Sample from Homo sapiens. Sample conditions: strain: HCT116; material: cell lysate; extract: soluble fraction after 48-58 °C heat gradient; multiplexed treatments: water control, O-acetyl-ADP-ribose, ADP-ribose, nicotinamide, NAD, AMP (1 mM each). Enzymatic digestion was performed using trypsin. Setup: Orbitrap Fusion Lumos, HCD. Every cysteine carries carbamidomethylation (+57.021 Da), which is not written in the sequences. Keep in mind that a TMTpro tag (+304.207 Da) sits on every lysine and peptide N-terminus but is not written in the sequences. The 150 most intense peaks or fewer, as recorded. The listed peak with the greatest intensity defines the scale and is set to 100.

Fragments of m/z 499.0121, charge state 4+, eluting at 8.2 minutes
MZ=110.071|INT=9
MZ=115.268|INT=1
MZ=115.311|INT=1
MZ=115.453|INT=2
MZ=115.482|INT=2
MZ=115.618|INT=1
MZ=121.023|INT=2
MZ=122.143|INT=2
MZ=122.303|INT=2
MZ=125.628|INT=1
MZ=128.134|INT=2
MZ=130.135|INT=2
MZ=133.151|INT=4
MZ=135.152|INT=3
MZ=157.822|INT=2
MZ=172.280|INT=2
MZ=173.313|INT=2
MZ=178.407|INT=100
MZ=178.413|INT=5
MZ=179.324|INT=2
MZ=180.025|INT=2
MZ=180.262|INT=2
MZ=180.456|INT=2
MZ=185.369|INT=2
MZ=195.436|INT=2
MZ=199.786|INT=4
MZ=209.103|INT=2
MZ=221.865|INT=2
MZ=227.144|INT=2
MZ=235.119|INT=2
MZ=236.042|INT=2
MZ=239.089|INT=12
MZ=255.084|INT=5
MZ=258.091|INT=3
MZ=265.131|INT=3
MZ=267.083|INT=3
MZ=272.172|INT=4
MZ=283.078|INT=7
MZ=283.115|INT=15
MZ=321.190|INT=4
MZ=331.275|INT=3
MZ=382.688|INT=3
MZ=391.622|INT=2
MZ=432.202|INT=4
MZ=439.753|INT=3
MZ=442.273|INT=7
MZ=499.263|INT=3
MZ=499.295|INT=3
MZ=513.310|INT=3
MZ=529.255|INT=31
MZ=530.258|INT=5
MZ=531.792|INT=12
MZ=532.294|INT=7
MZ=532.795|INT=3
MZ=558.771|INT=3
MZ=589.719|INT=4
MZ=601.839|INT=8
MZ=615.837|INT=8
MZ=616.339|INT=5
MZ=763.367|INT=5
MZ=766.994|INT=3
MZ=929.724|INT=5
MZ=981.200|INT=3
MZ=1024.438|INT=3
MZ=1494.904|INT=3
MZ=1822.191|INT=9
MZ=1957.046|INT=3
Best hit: HAQVHAGGPAPHPCPR, probability 99%
PTMs: only the fixed ones; Chemical formula: C80[13C]7H134N28[15N]2O22S; Calculated mass: 1992.0185 Da; Precursor error: +0.4 ppm; Bond coverage: 9 of 15; Protein: Zinc finger protein 579 (ZNF579, Q8NAF0); Residues: 430-445; Measured neutral mass: 1992.019 Da
Peaks accounted for:
H immonium	110.07
reporter ion	128.13
reporter ion	130.14
reporter ion	133.15
reporter ion	135.15
y4++	265.13
y2+	272.17
b3++	321.19
y3+	432.20
b1+	442.27
b2+	513.31
y4+	529.26
y4+ isotope	530.26
b8++	531.79
b8++ isotope	532.29
b8++ 2nd isotope	532.80
y11++	558.77
b10++	615.84
b10++ isotope	616.34
y6+	763.37